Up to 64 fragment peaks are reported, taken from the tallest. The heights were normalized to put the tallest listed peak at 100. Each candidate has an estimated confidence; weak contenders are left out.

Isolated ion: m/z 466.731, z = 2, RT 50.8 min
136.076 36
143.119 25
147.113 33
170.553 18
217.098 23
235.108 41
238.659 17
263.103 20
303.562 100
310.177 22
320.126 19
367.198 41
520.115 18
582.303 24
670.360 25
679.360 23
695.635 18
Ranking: {"FDFGVGYK": "95%"}
Chemical formula: C46H61N9O12
Theoretical neutral mass: 931.4440 Da
Cleavages seen: 4 of 7
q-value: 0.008
Protein: ADAM metallopeptidase with thrombospondin type 1 motif 3 (ADAMTS3, A0A9L0TD69)
Protein's organism: Equus caballus
Precursor neutral mass: 931.447 Da
Fragment matches: 136.076 -> immonium Y, 147.113 -> y1, 235.108 -> a2, 263.103 -> b2, 310.177 -> y2, 320.126 -> internal DFG, 367.198 -> y3, 670.360 -> y6

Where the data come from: Biological source: Equus caballus. Conditions of this sample: material: dentin. The protein sample was treated with trypsin for digestion. What were the spectra measured on? Q Exactive HF.